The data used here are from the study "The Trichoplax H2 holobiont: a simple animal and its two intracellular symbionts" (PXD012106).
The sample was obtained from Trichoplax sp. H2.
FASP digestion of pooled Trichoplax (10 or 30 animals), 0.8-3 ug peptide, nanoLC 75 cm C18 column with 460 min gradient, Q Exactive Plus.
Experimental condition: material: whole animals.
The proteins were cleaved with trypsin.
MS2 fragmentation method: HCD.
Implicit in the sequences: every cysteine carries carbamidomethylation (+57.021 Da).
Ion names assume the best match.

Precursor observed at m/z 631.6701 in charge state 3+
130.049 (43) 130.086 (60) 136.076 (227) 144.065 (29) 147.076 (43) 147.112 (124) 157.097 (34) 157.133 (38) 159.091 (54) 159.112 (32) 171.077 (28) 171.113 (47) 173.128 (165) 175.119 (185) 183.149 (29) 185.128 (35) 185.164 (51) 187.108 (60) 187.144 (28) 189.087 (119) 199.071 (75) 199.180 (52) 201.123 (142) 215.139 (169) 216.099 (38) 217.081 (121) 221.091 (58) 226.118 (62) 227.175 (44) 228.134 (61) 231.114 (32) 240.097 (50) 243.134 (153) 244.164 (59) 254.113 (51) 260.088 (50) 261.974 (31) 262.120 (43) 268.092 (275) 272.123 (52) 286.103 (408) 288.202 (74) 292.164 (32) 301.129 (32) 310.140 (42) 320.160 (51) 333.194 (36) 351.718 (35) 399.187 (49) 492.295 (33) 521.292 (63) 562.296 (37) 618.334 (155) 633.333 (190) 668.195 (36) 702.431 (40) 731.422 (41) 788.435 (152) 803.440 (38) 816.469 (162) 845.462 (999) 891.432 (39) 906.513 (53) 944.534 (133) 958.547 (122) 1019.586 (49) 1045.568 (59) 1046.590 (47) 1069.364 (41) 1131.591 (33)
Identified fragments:
* 175.12 = y1
* 240.10 = b2-NH3
* 288.20 = y2
* 351.72 = y6++
* 492.30 = y4
* 521.29 = y10++
* 702.43 = y6
* 816.47 = y8
* 944.53 = y9
Leading candidate: QQNPLPSSPQGGPLGFLR
Conf.: fairly high
Modified residues: none
Elemental formula: C84H133N25O25
Monoisotopic mass: 1891.9904 Da
Intensity explained: 12%
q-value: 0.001
From protein: UV excision repair protein RAD23 (TRIADDRAFT_58050, B3S2J7)
Residues: 237-254
Observed mass: 1891.988 Da
Order not shown by the fragments: Q1-S8, P13-L14, G15-F16
Further peaks fit a co-eluting peptide: DTSIGGISGWIR, charge 2, m/z 631.33; its peaks: b2 217.08, y5 618.33, y6 731.42, y7 788.44, y8 845.46, y9 958.55